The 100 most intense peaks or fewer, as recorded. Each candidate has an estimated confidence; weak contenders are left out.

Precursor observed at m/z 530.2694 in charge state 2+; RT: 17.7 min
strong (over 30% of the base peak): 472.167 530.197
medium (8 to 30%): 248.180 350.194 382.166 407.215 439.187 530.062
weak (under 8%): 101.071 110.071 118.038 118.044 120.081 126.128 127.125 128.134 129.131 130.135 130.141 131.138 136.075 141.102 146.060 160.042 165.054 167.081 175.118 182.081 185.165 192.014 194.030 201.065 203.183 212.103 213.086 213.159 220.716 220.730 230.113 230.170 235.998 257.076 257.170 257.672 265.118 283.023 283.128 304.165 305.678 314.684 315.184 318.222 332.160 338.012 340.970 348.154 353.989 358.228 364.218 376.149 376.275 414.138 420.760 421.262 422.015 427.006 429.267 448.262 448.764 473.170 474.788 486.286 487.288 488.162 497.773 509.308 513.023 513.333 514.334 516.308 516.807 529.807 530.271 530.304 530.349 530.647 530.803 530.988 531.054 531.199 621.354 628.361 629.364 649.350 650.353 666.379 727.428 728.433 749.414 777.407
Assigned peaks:
101.071 immonium Q
126.128 tag reporter
127.125 tag reporter
128.134 tag reporter
129.131 tag reporter
130.135 tag reporter
130.141 tag reporter
131.138 tag reporter
136.075 immonium Y
182.081 y1
230.170 tag ion
265.118 y2-H2O
283.128 y2
358.228 b1
429.267 b2
486.286 b3
487.288 b3 isotope
530.271 prec++
621.354 a4
649.350 b4
650.353 b4 isotope
749.414 a5
777.407 b5
Potential peptides:
- (tmt)-QAGYQTY	moderate
Observed mass: 1058.524 Da

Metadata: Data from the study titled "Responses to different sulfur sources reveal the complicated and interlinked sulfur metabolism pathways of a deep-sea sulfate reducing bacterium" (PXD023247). The sample is from Oceanidesulfovibrio marinus. Recorded for this sample: run type: fraction series; strain: CS1; material: cells. enzyme=trypsin. These are HCD spectra acquired on Q Exactive Plus.